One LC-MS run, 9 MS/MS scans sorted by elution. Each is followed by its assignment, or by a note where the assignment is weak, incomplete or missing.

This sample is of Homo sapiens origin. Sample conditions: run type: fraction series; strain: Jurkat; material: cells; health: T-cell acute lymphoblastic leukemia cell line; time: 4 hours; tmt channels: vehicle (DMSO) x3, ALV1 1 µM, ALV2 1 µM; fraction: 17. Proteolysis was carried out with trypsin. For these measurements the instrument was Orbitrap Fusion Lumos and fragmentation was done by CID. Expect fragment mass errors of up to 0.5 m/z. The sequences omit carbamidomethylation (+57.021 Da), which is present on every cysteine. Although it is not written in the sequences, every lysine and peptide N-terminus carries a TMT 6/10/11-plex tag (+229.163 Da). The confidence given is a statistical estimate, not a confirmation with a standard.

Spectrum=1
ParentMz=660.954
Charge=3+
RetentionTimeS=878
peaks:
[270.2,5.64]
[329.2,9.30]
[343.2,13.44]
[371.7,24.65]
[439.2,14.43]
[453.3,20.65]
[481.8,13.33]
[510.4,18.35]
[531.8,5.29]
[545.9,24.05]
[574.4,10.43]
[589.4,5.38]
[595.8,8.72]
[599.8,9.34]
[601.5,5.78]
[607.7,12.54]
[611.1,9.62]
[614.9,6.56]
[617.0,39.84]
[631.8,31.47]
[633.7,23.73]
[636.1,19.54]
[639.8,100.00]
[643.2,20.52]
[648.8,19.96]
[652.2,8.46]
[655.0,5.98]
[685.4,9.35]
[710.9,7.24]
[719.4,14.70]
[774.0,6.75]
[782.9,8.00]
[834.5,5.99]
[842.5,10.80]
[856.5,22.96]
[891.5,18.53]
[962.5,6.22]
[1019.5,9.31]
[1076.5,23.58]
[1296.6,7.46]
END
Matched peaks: 270.2 = y3, 343.2 = b5^2, 371.7 = b6^2, 453.3 = b7^2, 481.8 = y11^2 or b8^2, 510.4 = y12^2 or b9^2, 545.9 = b10^2, 574.4 = b11^2, 617.0 = b18^3, 631.8 = b12^2, 636.1 = b19^3, 639.8 = y15-H2O^2, 648.8 = y15^2, 655.0 = prec-H2O^3, 685.4 = b5, 710.9 = b14^2, 719.4 = y8, 774.0 = b16-H2O^2, 782.9 = b16^2, 834.5 = y9, 856.5 = b17^2, 891.5 = y10, 1019.5 = y12 or b9, 1076.5 = y13, 1296.6 = y15
Peptide: GM[Oxidation]GGHGYGGAGDASSGFHGG
Est. probability: 0.99
PTMs: oxidation on M2
Chemical formula: C79[13C]4H118N25[15N]O29S

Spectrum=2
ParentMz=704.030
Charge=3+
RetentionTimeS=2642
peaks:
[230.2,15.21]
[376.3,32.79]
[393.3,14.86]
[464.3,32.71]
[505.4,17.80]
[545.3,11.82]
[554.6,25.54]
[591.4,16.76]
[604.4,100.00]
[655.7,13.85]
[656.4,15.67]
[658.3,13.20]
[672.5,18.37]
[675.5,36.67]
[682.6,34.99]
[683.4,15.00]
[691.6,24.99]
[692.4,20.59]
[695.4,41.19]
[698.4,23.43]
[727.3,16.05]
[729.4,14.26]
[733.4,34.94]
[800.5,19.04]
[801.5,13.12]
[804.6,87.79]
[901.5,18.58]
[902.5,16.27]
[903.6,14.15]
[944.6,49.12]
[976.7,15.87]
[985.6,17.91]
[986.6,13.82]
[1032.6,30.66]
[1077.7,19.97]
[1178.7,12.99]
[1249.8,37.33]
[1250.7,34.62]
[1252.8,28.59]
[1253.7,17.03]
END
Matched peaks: 376.3 = y11^3, 545.3 = y5, 655.7 = b11^2 or b4, 658.3 = y6, 682.6 = b12-H2O^2, 691.6 = b12^2, 698.4 = prec-H2O^3, 727.3 = b13^2, 729.4 = y7, 800.5 = y8, 901.5 = y9, 985.6 = b8, 986.6 = b8 iso1
Peptide: VVQVSAGDSHTAALTDD[Dehydrated]GR
Est. probability: 0.15
Other contenders: VVQVSAGDSHTAALTD[Dehydrated]DGR, probability 0.15; VVQVSAGDSHTAALT[Dehydrated]DDGR, probability 0.10

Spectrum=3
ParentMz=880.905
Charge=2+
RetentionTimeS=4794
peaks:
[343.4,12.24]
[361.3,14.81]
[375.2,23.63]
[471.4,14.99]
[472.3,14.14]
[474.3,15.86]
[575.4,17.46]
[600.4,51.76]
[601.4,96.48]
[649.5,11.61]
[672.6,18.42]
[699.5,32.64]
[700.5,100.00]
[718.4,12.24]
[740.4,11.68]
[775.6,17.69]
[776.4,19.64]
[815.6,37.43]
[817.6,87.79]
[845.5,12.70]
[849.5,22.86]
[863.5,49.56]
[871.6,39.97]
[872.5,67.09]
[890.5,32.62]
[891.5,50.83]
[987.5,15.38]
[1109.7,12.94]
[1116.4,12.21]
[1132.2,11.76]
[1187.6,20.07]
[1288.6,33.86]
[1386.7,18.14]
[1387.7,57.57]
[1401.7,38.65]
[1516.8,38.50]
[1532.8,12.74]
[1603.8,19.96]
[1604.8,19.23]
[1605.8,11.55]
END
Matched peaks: 361.3 = b1, 375.2 = y3, 474.3 = b2, 575.4 = b3, 740.4 = y6, 775.6 = b5, 871.6 = y7, 890.5 = b6, 1386.7 = b10
Peptide: MLTAQ[Deamidated]DMSYDEAR
Est. probability: 0.95
PTMs: deamidation on Q5
Chemical formula: C70[13C]4H118N17[15N]O27S2

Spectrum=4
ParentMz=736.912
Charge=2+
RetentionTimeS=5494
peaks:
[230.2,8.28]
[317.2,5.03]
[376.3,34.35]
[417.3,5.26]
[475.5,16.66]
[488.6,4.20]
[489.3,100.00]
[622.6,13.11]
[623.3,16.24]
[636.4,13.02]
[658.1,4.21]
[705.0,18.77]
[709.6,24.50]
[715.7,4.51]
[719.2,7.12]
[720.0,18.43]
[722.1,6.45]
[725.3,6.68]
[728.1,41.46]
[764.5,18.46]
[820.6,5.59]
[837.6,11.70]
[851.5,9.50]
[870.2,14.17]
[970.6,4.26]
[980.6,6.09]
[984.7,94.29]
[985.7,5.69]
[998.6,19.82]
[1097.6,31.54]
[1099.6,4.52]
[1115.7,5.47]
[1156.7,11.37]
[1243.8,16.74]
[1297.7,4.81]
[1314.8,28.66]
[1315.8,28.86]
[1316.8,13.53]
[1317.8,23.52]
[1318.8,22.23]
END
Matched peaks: 317.2 = b1, 376.3 = y1, 475.5 = y2, 489.3 = b3, 622.6 = y3, 636.4 = b4, 709.6 = y4, 728.1 = prec-H2O^2, 764.5 = b5, 820.6 = y5-NH3, 837.6 = y5, 851.5 = b6, 970.6 = a7, 980.6 = b7-H2O, 984.7 = y6, 985.7 = y6 iso1, 998.6 = b7, 1097.6 = b8, 1099.6 = y7, 1156.7 = y8
Peptide: SGDFQSFVK
Est. probability: 0.99
PTMs: only the fixed ones
Chemical formula: C62[13C]8H107N13[15N]2O19

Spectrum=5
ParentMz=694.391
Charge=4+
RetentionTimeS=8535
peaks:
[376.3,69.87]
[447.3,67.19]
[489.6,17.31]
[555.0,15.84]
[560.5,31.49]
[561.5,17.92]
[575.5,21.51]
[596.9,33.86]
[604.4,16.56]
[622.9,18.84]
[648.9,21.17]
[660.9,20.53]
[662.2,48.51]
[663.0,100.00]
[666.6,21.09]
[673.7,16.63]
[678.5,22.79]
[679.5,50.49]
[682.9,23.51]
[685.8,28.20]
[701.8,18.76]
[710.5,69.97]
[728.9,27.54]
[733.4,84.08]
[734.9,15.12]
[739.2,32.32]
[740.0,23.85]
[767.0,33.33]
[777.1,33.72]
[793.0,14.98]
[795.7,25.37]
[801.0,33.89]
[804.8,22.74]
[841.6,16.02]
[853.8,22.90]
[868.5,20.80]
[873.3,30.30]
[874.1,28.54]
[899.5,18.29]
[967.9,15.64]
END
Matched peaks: 376.3 = y1, 447.3 = y2, 560.5 = y3, 673.7 = y4, 682.9 = y16^3, 710.5 = b5-H2O, 795.7 = b12-H2O^2, 804.8 = b12^2 or y20-H2O^3, 841.6 = b6, 873.3 = b13^2
Peptide: DGNVLLHEMQIQHPTASLIAK with an M+1 precursor
Est. probability: 0.70
Other contenders: DGNVLLHEMQIQ[Deamidated]HPTASLIAK, probability 0.10; DGNVLLHEMQ[Deamidated]IQHPTASLIAK, probability 0.05

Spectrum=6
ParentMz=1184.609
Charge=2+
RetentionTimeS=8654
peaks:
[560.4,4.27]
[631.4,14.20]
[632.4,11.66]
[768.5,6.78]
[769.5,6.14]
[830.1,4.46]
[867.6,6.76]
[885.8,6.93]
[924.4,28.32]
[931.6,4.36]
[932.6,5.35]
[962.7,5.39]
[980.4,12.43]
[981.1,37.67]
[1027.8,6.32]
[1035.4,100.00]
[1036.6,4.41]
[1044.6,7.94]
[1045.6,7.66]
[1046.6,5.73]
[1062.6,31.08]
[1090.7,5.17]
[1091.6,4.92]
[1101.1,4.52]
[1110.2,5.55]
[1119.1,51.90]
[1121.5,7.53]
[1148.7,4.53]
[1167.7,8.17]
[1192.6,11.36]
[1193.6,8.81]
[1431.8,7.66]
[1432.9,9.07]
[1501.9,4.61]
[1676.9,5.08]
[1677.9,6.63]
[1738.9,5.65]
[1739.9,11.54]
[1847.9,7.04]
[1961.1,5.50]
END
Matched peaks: 560.4 = b4, 631.4 = b5, 1062.6 = a10, 1090.7 = b10
Peptide: AASTAPSSTSTPAASSAGLIYID
Est. probability: 0.60

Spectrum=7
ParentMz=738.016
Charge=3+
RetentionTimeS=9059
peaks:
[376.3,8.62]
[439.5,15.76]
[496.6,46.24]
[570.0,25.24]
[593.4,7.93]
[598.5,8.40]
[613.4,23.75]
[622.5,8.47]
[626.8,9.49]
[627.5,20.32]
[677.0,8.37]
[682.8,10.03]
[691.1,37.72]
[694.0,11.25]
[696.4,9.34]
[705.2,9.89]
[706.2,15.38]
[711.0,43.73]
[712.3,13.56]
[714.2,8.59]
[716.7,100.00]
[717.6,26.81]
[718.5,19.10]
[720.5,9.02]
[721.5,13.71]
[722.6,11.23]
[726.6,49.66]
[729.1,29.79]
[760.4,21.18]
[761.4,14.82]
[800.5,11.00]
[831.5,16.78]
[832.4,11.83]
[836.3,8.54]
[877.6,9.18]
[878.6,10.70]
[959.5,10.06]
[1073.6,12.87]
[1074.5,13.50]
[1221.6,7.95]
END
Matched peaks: 439.5 = b5^2, 496.6 = b6^2, 570.0 = b7^2, 593.4 = b3, 613.4 = y5, 626.8 = b8^2, 691.1 = b9^2, 726.6 = b10^2, 760.4 = y6, 831.5 = y7, 877.6 = b5, 959.5 = y8, 1073.6 = y9
Peptide: EFSFHNFNQAFGFM[Oxidation]SR with an M+1 precursor
Est. probability: 0.98
PTMs: oxidation on M14
Chemical formula: C99[13C]4H140N25[15N]O27S

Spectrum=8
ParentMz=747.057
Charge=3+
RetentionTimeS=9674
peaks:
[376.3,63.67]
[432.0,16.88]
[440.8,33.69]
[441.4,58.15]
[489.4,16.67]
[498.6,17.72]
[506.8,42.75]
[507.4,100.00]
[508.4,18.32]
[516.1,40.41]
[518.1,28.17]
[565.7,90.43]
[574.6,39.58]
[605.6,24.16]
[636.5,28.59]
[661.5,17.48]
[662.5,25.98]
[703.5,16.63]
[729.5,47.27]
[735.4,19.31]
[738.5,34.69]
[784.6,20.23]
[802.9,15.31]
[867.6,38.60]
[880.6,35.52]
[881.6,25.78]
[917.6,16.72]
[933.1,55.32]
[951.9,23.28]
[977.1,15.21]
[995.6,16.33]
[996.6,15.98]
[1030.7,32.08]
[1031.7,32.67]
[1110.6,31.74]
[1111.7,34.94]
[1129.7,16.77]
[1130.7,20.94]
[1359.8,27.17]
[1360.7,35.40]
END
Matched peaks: 376.3 = y1, 440.8 = y5^2, 489.4 = y2-H2O, 498.6 = y6^2, 506.8 = b7-H2O^2, 507.4 = y2, 508.4 = y2 iso1, 516.1 = b7^2, 565.7 = b8^2, 605.6 = y8^2, 636.5 = y3, 703.5 = y10-H2O^2, 880.6 = y5, 881.6 = y5 iso1, 917.6 = b6, 995.6 = y6, 1030.7 = b7, 1110.6 = y7, 1129.7 = b8, 1359.8 = b10
Peptide: VQEETTLVDDPFQ[Deamidated]MK
Est. probability: 0.95
PTMs: deamidation on Q13
Chemical formula: C93[13C]8H161N19[15N]2O33S

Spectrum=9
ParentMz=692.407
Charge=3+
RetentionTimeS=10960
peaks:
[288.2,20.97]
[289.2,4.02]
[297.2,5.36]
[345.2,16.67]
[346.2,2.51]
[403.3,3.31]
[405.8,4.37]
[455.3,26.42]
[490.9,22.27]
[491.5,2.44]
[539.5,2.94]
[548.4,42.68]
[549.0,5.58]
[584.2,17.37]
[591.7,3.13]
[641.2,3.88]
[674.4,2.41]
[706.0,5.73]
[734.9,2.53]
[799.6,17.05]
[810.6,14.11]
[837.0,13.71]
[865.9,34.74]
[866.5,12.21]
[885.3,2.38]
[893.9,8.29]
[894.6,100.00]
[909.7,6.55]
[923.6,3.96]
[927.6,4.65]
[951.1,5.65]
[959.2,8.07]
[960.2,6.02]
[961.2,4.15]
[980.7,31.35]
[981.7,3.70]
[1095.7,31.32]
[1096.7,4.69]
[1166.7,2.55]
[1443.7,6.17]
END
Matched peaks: 288.2 = y2, 405.8 = b6^2, 455.3 = b7^2 or y8-H2O^2, 490.9 = y9-H2O^2 or b8^2, 548.4 = y10^2, 584.2 = y11^2, 734.9 = b13-H2O^2, 799.6 = y7, 810.6 = b6, 894.6 = b16^2, 909.7 = b7, 927.6 = y8, 951.1 = b17^2, 980.7 = b8, 1095.7 = y10, 1096.7 = y10 iso1, 1166.7 = y11
Peptide: AVALPEVAPAQPLTEALR
Est. probability: 0.90
PTMs: only the fixed ones
Chemical formula: C91[13C]4H160N23[15N]O27